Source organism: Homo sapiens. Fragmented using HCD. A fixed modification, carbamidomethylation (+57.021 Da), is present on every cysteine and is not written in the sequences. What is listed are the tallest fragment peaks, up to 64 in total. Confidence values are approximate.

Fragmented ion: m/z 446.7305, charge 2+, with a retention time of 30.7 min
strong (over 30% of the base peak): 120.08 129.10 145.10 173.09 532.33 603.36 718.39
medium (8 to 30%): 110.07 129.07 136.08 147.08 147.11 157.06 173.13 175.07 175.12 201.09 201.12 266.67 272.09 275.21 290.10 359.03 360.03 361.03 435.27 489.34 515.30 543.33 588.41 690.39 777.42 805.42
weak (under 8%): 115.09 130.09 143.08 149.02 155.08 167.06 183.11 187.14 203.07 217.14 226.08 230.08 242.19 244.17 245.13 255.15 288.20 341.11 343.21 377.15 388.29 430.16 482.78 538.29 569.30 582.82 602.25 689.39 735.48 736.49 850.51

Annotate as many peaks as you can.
{"y1": 175.12, "y2": 288.20, "y3": 435.27, "y4": 532.33, "y4²⁺": 266.67, "y5": 603.36, "y6": 718.39, "y7": 805.42, "b2": 175.07, "b3": 290.10, "y4-NH3": 515.30, "b2-H2O": 157.06, "b3-H2O": 272.09, "a2": 147.08, "internal SD": 203.07, "internal PF-CO": 217.14, "internal PF": 245.13, "immonium F": 120.08}

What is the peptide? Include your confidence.
SSDAPFIR (0.99)

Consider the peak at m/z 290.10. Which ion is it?
At m/z 290.10 the ion is b3, which denotes the first 3 residues (SSD), charge 1+.

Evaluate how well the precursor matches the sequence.
Error +1.6 ppm vs. calculated m/z 446.7298.

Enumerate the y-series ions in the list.
y1, y2, y3, y4, y5, y6 and y7.